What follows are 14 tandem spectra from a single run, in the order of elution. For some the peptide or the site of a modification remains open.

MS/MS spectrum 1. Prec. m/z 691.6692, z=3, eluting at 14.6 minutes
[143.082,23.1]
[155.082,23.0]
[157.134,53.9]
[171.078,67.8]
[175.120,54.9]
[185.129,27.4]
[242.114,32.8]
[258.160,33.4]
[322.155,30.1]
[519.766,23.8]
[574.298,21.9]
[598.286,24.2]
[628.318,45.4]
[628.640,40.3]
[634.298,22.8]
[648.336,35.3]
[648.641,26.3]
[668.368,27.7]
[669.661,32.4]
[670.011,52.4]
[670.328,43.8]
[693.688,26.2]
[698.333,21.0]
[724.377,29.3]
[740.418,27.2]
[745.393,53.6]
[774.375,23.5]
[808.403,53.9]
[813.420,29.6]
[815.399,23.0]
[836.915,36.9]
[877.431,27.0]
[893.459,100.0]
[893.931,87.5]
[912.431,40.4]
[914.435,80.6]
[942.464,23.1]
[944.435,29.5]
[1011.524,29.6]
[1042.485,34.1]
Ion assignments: -
Rank 1: not identified

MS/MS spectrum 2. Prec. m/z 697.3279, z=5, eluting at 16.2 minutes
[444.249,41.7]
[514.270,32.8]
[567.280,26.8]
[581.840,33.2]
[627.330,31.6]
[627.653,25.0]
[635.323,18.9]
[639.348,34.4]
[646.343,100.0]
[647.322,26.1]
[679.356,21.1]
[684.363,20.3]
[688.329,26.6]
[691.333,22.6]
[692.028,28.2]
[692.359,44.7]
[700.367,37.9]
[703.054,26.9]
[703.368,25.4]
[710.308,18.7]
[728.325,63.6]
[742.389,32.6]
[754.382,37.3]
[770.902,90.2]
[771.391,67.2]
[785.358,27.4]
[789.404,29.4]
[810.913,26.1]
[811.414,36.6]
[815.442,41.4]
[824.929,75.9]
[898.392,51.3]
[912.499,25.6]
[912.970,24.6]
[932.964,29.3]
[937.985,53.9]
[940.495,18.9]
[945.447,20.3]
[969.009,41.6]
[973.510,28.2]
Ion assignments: -
Rank 1: no reliable match

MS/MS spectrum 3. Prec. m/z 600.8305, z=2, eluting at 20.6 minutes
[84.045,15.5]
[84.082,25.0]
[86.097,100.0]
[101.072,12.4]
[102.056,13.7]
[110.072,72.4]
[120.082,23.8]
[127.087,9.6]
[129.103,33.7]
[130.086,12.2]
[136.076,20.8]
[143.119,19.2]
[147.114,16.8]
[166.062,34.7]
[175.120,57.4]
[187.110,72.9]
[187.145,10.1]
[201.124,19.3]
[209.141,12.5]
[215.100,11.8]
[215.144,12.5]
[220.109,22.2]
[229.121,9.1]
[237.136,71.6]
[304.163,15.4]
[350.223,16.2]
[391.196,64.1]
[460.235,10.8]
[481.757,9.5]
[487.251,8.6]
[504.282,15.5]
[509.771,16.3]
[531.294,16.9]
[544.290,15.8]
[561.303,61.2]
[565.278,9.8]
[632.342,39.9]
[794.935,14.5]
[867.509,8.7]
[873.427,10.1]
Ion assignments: -
Rank 1: unassigned

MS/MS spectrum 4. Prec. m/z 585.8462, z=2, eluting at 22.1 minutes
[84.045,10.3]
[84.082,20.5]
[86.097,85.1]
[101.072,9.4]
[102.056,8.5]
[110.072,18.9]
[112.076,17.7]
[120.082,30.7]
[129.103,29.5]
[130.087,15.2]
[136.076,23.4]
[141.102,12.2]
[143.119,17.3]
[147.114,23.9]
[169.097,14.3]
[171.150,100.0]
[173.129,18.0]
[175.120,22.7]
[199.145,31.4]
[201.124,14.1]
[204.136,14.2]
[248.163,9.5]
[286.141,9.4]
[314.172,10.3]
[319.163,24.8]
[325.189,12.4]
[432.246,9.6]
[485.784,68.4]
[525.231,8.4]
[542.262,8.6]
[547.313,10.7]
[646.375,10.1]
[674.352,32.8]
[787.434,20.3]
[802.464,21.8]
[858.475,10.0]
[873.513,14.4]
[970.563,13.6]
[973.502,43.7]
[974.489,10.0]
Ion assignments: -
Rank 1: none found
Part of the spectrum fits: VVDALGNAIDGK, charge 2, m/z 586.32; its peaks: y1 at 147.114, b2 at 199.145, y2 at 204.136, b3 at 314.172, y3 at 319.163, y4 at 432.246, y7 at 674.352, y8 at 787.434

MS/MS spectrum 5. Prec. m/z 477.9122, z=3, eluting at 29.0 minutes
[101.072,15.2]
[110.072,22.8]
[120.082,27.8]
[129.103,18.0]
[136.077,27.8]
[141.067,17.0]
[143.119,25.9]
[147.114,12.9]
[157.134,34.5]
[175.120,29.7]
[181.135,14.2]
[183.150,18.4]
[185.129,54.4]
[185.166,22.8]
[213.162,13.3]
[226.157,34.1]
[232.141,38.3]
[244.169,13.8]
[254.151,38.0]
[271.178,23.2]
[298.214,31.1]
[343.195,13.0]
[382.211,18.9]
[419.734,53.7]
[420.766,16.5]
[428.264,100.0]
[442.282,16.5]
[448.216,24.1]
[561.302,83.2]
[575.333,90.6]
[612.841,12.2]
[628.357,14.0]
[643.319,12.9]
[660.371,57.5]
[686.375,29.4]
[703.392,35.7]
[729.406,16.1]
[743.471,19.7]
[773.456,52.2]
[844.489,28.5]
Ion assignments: y1 at 175.120, y2 at 232.141, y5 at 561.302, y6 at 660.371, y7 at 773.456
Rank 1: DSNGTPSLVTIDGR (90%)
Calculated mass: 1430.7001 Da
Cleavages seen: 5 of 13
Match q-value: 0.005
Order not shown by the fragments: D1-S7, T10-D12

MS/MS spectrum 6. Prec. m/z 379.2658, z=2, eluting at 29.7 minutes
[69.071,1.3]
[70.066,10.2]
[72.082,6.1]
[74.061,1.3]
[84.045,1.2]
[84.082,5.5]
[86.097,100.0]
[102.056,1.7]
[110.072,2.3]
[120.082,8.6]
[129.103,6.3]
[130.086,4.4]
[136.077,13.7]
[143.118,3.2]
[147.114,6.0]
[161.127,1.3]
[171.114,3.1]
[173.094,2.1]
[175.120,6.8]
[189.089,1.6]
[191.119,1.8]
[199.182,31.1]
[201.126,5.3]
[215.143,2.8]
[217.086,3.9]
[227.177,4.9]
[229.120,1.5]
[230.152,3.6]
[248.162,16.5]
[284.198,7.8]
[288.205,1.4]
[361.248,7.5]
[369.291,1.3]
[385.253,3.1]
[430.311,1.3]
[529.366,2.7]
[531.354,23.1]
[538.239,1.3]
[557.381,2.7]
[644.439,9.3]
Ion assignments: imm(T) at 74.061, imm(K-NH3) at 84.082, imm(L/I) at 86.097, y1-H2O at 129.103, y1-NH3 at 130.086, int LG-CO at 143.118, y1 at 147.114, int LG at 171.114, a2 at 199.182, int IT at 215.143, b2 at 227.177, y2-H2O at 230.152, y2 at 248.162, b3 at 284.198, y3 at 361.248, y5 at 531.354, y6 at 644.439
Rank 1: LLGIITK (95%)
Calculated mass: 756.5109 Da
Cleavages seen: 6 of 6
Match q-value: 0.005
Order not shown by the fragments: none

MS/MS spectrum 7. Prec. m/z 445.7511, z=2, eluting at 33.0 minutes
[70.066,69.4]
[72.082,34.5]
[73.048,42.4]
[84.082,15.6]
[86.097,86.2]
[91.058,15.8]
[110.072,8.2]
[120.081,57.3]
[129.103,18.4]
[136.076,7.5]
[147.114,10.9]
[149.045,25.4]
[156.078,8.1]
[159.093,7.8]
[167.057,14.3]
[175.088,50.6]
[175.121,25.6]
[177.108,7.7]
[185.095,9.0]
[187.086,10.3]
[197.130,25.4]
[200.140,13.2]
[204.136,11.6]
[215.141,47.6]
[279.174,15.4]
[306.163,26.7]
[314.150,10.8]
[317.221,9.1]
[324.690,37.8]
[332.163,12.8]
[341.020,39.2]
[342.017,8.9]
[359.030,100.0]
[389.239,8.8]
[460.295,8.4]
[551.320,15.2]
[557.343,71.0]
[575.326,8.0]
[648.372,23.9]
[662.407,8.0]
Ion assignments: -
Rank 1: none found

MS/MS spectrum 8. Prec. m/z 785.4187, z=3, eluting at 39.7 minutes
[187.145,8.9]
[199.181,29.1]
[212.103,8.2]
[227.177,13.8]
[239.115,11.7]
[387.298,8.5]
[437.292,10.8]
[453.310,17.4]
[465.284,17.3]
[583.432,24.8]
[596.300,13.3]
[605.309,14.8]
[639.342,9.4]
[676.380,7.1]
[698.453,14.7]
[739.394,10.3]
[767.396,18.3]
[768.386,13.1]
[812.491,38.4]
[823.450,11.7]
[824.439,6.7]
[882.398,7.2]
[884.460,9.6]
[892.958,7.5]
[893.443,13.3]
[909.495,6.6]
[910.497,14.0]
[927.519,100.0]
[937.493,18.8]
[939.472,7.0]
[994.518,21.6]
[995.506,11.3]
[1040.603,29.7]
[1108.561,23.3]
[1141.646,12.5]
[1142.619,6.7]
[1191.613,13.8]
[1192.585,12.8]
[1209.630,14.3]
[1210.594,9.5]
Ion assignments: -
Rank 1: none found

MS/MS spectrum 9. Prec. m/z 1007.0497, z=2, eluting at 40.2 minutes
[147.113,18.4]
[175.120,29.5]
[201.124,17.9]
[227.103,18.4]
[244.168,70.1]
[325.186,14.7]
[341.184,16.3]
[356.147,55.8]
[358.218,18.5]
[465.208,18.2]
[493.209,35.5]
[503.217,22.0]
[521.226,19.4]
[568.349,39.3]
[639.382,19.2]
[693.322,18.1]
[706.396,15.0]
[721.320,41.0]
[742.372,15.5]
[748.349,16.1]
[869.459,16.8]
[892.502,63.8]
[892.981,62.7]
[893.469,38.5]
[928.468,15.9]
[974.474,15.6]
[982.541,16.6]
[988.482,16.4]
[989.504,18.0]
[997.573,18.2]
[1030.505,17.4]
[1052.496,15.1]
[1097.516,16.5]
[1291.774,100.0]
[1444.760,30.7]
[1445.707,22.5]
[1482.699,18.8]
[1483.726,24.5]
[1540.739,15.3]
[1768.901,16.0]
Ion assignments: -
Rank 1: no peptide assigned

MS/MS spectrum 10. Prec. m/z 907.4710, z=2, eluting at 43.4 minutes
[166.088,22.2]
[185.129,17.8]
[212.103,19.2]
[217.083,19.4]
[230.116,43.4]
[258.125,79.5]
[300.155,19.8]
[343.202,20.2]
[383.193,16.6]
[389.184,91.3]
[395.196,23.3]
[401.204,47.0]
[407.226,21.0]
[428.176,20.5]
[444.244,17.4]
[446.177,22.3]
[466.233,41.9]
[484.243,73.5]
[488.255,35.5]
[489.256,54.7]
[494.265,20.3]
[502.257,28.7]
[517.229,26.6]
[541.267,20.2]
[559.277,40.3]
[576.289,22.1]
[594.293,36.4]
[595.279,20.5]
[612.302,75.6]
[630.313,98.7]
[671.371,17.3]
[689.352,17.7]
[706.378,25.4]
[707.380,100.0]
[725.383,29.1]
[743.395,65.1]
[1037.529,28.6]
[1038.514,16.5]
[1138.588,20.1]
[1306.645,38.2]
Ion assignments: b2 at 258.125, y3 at 395.196, y4 at 494.265, y11 at 1037.529, y12 at 1138.588
Rank 1: AWITGFTGSAGTAVVTM[+15.9949]K (90%)
Calculated mass: 1812.9080 Da
Cleavages seen: 5 of 17
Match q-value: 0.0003
Order not shown by the fragments: A1-W2, I3-F6, G8-V14, T16-K18

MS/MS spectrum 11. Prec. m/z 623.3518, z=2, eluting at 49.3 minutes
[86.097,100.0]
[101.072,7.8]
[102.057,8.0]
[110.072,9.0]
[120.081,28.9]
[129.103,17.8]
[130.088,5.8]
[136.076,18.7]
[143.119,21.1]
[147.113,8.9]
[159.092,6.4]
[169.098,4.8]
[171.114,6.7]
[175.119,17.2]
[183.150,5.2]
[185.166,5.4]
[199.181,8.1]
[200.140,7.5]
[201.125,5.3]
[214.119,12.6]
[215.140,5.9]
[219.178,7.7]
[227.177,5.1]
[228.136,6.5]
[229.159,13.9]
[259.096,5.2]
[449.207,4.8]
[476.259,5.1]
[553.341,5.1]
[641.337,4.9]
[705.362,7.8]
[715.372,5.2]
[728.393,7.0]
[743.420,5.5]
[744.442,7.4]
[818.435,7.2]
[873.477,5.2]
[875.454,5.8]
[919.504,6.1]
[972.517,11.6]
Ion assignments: imm(L/I) at 86.097, y1-H2O at 129.103, y1-NH3 at 130.088, y1 at 147.113, imm(W) at 159.092, b2 at 214.119, y6 at 705.362, y7 at 818.435, y8 at 919.504
Rank 1: VNLTLGSIWDK (90%)
Calculated mass: 1244.6765 Da
Cleavages seen: 5 of 10
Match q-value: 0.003
Order not shown by the fragments: V1-N2, G6-D10

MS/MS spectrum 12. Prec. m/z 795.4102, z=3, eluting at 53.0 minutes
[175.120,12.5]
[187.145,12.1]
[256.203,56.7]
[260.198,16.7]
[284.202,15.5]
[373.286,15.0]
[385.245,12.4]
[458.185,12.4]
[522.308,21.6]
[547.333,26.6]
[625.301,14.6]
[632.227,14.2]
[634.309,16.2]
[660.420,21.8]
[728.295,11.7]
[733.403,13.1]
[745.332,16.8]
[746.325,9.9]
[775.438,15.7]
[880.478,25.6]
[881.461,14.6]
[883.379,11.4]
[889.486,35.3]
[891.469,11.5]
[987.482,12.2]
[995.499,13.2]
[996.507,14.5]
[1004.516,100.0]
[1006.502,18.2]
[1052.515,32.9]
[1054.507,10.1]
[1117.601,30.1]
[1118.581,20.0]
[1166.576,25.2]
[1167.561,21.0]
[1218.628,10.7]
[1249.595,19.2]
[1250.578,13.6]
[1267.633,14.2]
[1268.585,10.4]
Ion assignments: -
Rank 1: unassigned

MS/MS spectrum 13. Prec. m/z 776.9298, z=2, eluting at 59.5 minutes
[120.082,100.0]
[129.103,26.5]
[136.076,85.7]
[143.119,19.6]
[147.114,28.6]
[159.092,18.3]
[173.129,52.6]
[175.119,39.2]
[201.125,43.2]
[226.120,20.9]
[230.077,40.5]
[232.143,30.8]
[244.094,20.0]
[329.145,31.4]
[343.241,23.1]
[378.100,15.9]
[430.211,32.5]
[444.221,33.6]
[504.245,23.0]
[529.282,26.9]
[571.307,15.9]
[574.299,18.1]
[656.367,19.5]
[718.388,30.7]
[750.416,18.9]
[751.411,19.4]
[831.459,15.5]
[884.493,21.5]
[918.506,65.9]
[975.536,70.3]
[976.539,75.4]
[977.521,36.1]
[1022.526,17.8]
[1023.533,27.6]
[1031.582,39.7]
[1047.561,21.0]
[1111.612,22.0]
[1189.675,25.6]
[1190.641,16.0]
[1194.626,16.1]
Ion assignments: -
Rank 1: unknown

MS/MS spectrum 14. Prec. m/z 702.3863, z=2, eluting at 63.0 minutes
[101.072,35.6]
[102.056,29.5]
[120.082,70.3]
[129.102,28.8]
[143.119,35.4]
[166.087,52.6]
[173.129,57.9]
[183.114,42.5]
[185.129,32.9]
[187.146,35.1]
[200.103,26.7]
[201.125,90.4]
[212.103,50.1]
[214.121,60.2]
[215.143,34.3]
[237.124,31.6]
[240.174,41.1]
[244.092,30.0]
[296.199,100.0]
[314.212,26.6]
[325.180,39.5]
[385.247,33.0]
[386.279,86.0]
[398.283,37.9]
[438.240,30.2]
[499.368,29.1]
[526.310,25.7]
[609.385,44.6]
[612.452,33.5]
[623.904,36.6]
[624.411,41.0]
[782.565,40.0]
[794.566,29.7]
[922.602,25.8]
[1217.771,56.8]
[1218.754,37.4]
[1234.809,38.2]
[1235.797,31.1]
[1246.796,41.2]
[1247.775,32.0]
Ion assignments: -
Rank 1: unidentified

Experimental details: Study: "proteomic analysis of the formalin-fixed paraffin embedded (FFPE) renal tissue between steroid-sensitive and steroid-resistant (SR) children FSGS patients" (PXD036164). The sample analysed here came from Homo sapiens. Pediatric focal segmental glomerulosclerosis patients were compared by steroid response to find proteins and pathways linked to steroid resistance. Formalin-fixed paraffin-embedded renal biopsies from steroid-sensitive and steroid-resistant patients were profiled by label-free LC-MS/MS proteomics. Digested with trypsin. Mass spectrometer: Q Exactive HF. Fragmentation method: HCD.